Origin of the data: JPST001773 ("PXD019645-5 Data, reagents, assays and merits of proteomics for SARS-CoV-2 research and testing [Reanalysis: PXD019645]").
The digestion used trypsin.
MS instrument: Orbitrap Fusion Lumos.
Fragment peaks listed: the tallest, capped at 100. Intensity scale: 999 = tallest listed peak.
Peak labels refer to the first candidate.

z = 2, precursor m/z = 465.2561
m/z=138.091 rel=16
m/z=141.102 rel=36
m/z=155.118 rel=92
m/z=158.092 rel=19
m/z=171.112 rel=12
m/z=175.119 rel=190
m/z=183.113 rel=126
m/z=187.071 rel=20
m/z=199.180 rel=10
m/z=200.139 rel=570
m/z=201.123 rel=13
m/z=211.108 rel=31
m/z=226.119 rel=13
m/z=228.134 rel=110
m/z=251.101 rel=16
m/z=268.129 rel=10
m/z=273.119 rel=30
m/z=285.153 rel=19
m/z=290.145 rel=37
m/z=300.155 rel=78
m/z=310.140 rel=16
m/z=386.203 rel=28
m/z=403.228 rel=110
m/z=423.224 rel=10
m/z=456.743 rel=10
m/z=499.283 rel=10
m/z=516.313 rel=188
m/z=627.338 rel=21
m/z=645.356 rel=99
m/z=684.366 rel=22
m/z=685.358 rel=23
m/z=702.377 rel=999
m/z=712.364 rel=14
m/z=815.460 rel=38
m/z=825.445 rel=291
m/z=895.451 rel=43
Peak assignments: 158.092 y1-NH3+ | 171.112 int(LG) | 175.119 y1+ | 187.071 int(GE) | 200.139 a2+ | 211.108 b2-NH3+ | 228.134 b2+ | 268.129 b3-NH3+ | 273.119 y2-NH3+ | 285.153 b3+ | 290.145 y2+ | 300.155 int(LGE) | 386.203 y3-NH3+ | 403.228 y3+ | 456.743 p-NH3++ | 499.283 y4-NH3+ | 516.313 y4+ | 645.356 y5+ | 684.366 y6-H2O+ | 702.377 y6+ | 815.460 y7+
Peptide call: NLGELIDR
Posterior probability: 0.99
Elemental formula: C39H68N12O14
Monoisotopic mass: 928.4978 Da
Matched intensity: 78%